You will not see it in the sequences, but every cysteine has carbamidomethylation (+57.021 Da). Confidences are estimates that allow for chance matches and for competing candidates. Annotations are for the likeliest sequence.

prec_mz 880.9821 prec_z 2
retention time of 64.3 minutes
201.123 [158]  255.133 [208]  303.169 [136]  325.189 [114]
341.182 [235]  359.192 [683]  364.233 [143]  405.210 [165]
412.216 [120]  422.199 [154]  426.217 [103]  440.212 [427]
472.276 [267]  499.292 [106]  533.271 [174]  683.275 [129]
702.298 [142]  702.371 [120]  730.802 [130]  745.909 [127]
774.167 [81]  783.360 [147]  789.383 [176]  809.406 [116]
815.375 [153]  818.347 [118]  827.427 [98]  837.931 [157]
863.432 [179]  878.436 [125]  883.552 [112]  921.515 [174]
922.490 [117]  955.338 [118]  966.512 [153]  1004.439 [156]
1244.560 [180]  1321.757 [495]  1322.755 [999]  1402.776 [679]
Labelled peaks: b2 = 255.133 | y3-H2O = 341.182 | y3 = 359.192 | IHI internal = 364.233 | a4 = 412.216 | b4-H2O = 422.199 | b4 = 440.212 | y4 = 472.276 | y11 = 1321.757 | b12 = 1402.776
Peptide call: [Delta:H(2)C(2)]-LDGQPELFIHIIPDK
Chance of being right: 40%

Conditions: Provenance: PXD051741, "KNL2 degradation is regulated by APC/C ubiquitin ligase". The sample was taken from Arabidopsis thaliana. Recorded for this sample: extract: IgG bead affinity purification, in-gel tryptic digest. The peptides result from digestion with trypsin. The data come from maXis.